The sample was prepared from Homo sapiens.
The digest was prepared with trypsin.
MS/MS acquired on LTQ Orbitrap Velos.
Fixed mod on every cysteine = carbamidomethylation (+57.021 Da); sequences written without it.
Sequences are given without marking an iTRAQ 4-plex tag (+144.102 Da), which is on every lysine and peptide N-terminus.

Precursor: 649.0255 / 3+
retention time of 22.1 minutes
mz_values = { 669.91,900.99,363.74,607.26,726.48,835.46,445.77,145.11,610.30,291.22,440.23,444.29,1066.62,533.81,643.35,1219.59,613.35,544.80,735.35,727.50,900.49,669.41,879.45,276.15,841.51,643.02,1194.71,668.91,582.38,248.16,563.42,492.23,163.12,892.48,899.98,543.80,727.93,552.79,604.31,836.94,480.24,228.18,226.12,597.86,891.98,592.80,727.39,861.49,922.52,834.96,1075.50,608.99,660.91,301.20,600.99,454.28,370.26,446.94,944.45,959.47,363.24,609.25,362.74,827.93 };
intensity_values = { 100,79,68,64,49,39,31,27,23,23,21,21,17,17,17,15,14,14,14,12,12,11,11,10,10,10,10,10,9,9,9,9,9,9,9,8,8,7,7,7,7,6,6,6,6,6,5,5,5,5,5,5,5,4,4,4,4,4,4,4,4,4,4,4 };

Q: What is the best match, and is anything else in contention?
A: MSEDKPQDYKK (firm, 99%)

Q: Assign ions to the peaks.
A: 145.11 tag ion, 226.12 internal PQ, 248.16 a1, 276.15 b1, 291.22 y1, 363.74 y3^2, 370.26 internal KP, 440.23 b5^2, 492.23 b3, 533.81 y6^2, 552.79 b7^2, 563.42 y2, 604.31 internal SEDK, 607.26 b4, 610.30 b8^2, 613.35 internal DKPQ, 643.02 precursor-H2O^3, 643.35 precursor-NH3^3, 660.91 y7-H2O^2, 669.91 y7^2, 726.48 y3, 827.93 b10^2, 835.46 y10^2, 841.51 y4, 879.45 b5, 1066.62 y6, 1219.59 b8

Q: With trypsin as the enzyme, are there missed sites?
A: Yes, 1; the enzyme did not cut after K10.